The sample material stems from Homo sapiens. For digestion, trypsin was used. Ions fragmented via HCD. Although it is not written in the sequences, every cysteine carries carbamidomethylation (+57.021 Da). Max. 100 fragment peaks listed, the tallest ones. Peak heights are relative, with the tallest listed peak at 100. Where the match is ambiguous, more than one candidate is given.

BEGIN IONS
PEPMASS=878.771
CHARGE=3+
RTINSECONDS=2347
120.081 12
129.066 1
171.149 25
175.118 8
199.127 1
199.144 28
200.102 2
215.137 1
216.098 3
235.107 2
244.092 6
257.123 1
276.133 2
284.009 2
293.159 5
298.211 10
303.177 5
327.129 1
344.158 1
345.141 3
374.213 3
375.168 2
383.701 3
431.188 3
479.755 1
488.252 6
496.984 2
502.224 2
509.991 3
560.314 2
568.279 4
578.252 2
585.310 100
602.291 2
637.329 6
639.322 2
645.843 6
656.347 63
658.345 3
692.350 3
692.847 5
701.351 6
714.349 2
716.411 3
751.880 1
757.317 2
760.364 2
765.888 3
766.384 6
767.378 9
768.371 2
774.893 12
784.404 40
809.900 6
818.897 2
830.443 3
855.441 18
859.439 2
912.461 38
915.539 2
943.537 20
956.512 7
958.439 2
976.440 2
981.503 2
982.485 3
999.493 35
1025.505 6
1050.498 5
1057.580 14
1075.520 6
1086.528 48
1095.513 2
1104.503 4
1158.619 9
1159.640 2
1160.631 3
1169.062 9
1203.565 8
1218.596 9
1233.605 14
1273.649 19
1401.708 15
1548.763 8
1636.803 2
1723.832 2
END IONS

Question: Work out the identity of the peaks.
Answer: 120.081 (imm. F) | 129.066 (internal GA) | 171.149 (a2) | 175.118 (y1) | 199.144 (b2) | 200.102 (internal AQ) | 216.098 (internal NT) | 235.107 (internal FS) | 244.092 (internal DQ) | 257.123 (internal GAQ) | 276.133 (internal QF) | 293.159 (y5++) | 298.211 (b3) | 303.177 (y2) | 327.129 (internal TDQ-H2O) | 344.158 (internal SGAQ) | 345.141 (internal TDQ) | 374.213 (y3) | 488.252 (y4) | 560.314 (b5) | 568.279 (y5-NH3) | 585.310 (y5) | 637.329 (b11++) | 639.322 (y6-NH3) | 656.347 (y6) | 692.350 (b12-H2O++) | 692.847 (b12-NH3++) | 701.351 (b12++) | 716.411 (b6) | 765.888 (b13-H2O++) | 766.384 (b13-NH3++) | 767.378 (y7-NH3) | 774.893 (b13++) | 784.404 (y7) | 809.900 (b14-NH3++) | 830.443 (b7) | 855.441 (y8) | 912.461 (y9) | 915.539 (a8) | 943.537 (b8) | 999.493 (y10) | 1025.505 (b19++) | 1057.580 (b9) | 1086.528 (y11) | 1095.513 (y20++) | 1158.619 (b10) | 1169.062 (y21++) | 1218.596 (y22++) | 1233.605 (y12) | 1273.649 (b11) | 1401.708 (b12) | 1548.763 (b13)

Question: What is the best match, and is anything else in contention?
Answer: VVVFDRNLNTDQFSSGAQAPNAQR (very high)

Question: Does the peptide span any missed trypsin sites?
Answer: 1 altogether: after R6.

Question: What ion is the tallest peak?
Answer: The peak at m/z 585.310 belongs to y5, i.e. the last 5 residues (PNAQR), charge 1+.

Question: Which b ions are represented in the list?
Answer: b2, b3, b5, b6, b7, b8, b9, b10, b11, b12, b13 and b19.